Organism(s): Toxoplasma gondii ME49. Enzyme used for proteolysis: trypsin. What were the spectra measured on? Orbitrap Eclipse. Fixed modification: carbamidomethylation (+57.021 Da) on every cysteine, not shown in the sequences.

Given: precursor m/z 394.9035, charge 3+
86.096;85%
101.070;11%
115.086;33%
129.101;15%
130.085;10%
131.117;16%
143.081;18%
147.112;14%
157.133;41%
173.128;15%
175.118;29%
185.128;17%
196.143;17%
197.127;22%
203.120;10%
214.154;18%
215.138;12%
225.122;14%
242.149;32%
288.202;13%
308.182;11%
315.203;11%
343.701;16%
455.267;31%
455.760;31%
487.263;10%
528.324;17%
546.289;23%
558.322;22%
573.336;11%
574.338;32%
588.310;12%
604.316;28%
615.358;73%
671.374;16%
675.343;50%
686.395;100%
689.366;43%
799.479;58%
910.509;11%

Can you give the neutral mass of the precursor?
From (m/z − 1.00728) × 3 we get 1181.689 Da.

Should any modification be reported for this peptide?
No modifications to list.

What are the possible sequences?
AALQLASGRPAK [99%]

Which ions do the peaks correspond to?
86.096 -> L/I immonium, 101.070 -> Q immonium, 115.086 -> a2, 129.101 -> y1-H2O, 130.085 -> y1-NH3, 143.081 -> b2, 147.112 -> y1, 157.133 -> int AL-CO, 185.128 -> int AL, 214.154 -> int LQ-CO, 242.149 -> int LQ, 308.182 -> y6^2+, 315.203 -> y3, 343.701 -> y7^2+, 455.267 -> y9-H2O^2+, 455.760 -> y9-NH3^2+, 528.324 -> y5, 615.358 -> y6, 686.395 -> y7, 799.479 -> y8, 910.509 -> y9-NH3

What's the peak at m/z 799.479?
You are looking at y8 at m/z 799.479, which corresponds to the last 8 residues (LASGRPAK), charge 1+.

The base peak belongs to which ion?
Peak at m/z 686.395, assigned y7: the last 7 residues (ASGRPAK), charge 1+.